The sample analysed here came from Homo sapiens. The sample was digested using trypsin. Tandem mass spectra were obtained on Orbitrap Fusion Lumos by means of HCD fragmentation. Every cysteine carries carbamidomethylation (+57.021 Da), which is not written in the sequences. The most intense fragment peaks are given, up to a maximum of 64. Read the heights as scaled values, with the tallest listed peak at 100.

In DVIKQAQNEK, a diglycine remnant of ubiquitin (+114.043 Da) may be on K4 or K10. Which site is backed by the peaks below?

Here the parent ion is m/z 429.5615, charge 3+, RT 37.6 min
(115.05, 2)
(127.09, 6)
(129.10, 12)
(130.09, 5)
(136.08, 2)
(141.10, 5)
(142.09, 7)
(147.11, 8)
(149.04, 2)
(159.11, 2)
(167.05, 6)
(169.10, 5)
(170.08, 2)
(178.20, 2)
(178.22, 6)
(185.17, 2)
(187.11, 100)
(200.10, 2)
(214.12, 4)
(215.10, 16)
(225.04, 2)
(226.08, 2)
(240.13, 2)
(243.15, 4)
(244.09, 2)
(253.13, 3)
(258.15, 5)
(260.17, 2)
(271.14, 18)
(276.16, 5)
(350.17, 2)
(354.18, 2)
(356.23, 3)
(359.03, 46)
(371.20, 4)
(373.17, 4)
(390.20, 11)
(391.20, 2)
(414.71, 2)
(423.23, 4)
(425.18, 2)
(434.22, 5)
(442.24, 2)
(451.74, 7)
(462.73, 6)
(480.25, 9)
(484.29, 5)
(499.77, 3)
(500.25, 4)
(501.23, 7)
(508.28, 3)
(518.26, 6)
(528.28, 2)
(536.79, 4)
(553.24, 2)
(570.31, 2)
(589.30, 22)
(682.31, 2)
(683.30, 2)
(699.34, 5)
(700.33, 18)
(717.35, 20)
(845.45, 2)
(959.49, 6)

Placement on K4 fits y1 at 147.11, y5 at 589.30 and y6 at 717.35; placement on K10 does not. The site turns out to be K4: DVIK(gg)QAQNEK.

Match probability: 0.99
Peak annotations: 129.10 is y1-H2O, 130.09 is y1-NH3, 147.11 is y1, 187.11 is a2, 200.10 is QA internal, 215.10 is b2, 226.08 is NE-H2O internal, 244.09 is NE internal, 258.15 is y2-H2O, 276.16 is y2, 350.17 is y6-H2O++, 356.23 is IK(gg) internal, 371.20 is K(gg)Q internal, 373.17 is y3-NH3, 390.20 is y3, 442.24 is K(gg)QA internal, 480.25 is y7++, 484.29 is IK(gg)Q internal, 500.25 is y4-H2O, 501.23 is y4-NH3, 518.26 is y4, 528.28 is y8-NH3++, 536.79 is y8++, 589.30 is y5, 699.34 is y6-H2O, 700.33 is y6-NH3, 717.35 is y6, 959.49 is y7